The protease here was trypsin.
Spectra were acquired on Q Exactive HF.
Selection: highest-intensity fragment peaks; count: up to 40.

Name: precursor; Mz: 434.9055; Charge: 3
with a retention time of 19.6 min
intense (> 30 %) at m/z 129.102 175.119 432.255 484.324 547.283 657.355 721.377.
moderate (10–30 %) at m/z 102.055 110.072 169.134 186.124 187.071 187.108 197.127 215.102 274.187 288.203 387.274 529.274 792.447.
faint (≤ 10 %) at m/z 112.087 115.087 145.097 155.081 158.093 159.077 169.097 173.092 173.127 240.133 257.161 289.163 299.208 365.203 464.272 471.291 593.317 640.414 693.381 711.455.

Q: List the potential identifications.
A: GKLTAADVDGTVR (confidence 99%)

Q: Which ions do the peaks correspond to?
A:
y1: 175.119
y2: 274.187
y4: 432.255
y5: 547.283
b2: 186.124
b3: 299.208
b5: 471.291
b7: 657.355
y1-NH3: 158.093
y2-NH3: 257.161
y5-H2O: 529.274
b2-NH3: 169.097
Imm-R-NH3: 112.087
Further peaks fit a co-eluting peptide: RHAVEAGVPVLR (3+, m/z 435.26): y2 288.203, b3 365.203, y3 387.274, b4 464.272, y4 484.324, b5 593.317, y6 640.414, y7 711.455, b7 721.377